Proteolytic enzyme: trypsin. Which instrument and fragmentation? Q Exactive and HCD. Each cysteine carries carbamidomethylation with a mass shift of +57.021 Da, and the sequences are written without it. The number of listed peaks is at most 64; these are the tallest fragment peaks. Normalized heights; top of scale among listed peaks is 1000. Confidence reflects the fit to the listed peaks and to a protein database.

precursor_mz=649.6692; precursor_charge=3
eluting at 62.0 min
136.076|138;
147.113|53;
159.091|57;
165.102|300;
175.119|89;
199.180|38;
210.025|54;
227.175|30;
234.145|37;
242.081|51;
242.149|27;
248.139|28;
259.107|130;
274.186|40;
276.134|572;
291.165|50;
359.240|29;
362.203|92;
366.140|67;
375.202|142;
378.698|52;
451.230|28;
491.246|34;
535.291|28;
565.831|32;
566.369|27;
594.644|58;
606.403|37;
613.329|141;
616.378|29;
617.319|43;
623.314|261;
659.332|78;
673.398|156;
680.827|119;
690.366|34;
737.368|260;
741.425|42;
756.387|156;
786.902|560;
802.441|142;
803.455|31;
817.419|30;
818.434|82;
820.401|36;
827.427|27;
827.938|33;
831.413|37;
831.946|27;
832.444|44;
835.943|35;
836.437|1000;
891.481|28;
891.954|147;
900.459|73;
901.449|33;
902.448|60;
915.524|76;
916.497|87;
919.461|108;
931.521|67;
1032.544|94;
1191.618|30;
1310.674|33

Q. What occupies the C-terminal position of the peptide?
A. Residue: lysine (K).

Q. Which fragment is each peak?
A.
* 147.113 = y1 +K
* 234.145 = y2 +S
* 291.165 = y3 +G
* 362.203 = y4 +A
* 491.246 = y5 +E
* 659.332 = y7 +PA
* 756.387 = y8 +P
* 378.698 = y8^2+
* 623.314 = y12^2+
* 680.827 = y13^2+ +N(+0.98)
* 737.368 = y14^2+ +I
* 786.902 = y15^2+ +V
* 836.437 = y16^2+ +V
* 900.459 = y17^2+ +Q
* 276.134 = b2 +FQ
* 375.202 = b3 +V
* 1191.618 = b10
* 827.427 = y16-H2O^2+
* 259.107 = b2-NH3
* 820.401 = b15-NH3^2+
* 248.139 = a2

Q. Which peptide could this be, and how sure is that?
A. FQVVIN(+0.98)GREFPPAEAGSK
Confidence in the match: 0.99
Not ruled out: none close

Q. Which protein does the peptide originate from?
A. Double-stranded RNA-specific adenosine deaminase (ADAR, P55265), residues 537 to 554.

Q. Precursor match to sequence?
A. The calculated m/z equals 649.6705; accordingly, the error equals -2.1 ppm.